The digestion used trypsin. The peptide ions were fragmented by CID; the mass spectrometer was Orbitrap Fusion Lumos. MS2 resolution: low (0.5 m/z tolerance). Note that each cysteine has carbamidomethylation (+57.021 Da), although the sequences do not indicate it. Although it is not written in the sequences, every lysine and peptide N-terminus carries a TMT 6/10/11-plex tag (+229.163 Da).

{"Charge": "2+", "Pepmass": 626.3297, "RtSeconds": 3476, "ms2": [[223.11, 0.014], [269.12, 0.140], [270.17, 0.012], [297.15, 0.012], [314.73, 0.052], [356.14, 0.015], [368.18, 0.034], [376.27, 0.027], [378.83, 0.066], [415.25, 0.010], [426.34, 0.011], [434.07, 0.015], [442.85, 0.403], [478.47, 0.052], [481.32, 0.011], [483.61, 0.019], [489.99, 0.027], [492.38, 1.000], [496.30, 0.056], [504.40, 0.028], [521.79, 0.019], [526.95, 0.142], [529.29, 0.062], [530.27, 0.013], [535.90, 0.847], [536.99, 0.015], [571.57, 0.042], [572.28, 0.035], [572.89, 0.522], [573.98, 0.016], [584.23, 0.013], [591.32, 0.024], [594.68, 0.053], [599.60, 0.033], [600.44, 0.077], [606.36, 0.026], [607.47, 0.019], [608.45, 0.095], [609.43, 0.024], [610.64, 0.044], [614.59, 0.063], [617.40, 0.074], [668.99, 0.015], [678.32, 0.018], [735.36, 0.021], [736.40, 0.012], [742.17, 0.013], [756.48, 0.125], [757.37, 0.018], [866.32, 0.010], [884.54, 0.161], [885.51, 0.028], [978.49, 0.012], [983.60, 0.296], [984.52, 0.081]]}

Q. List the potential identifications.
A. GQNVQQVSY
P(correct): 99%
Alternatives: none in contention

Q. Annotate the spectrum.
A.
983.60,b(7)
884.54,b(6)
269.12,y(2)
756.48,b(5)
984.52,b(7)+i
600.44,a(4)
617.40,precursor-H2O²⁺
529.29,b(3)
496.30,y(4)
368.18,y(3)
885.51,b(6)+i
606.36,y(5)-H2O
757.37,b(5)+i
530.27,b(3)+i